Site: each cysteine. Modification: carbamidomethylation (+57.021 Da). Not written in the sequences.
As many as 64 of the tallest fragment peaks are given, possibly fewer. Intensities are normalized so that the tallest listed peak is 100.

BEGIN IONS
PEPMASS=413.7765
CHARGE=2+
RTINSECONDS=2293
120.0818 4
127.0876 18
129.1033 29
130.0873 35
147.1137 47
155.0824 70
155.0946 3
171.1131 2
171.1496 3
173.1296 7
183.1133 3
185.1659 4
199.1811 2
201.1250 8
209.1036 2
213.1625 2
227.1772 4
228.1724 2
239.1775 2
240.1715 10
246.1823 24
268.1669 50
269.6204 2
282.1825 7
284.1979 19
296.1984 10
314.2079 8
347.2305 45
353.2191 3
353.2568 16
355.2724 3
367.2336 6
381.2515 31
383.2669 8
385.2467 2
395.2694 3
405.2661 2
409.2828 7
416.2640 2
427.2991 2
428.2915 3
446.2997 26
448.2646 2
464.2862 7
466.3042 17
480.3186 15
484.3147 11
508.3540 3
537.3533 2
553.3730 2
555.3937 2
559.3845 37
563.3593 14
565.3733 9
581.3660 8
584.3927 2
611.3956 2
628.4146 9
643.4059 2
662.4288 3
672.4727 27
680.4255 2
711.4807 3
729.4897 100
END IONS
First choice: PGLLVTVK
Conf.: secure, 99%
Matched intensity: 85%
Measured neutral mass: 825.538 Da
Residues the ladder does not order: none
Annotation: a_2 at 127.0876; y_1-H2O at 129.1033; y_1-NH3 at 130.0873; y_1 at 147.1137; b_2 at 155.0824; internal GL at 171.1131; internal VT-CO at 173.1296; internal VT-H2O at 183.1133; internal LV-CO at 185.1659; internal LL-CO at 199.1811; internal VT at 201.1250; internal LV at 213.1625; internal LL at 227.1772; y_2-H2O at 228.1724; a_3 at 240.1715; y_2 at 246.1823; b_3 at 268.1669; internal GLL at 284.1979; internal LVT-H2O at 296.1984; internal LVT at 314.2079; y_3 at 347.2305; a_4 at 353.2568; b_4 at 381.2515; internal GLLV at 383.2669; precursor-NH3 2+ at 405.2661; y_4-H2O at 428.2915; y_4 at 446.2997; b_5 at 480.3186; a_6 at 553.3730; y_5 at 559.3845; b_6-H2O at 563.3593; b_6 at 581.3660; b_7-H2O at 662.4288; y_6 at 672.4727; y_7-H2O at 711.4807; y_7 at 729.4897

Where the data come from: Taxon: Homo sapiens. Peptide fragmentation: HCD.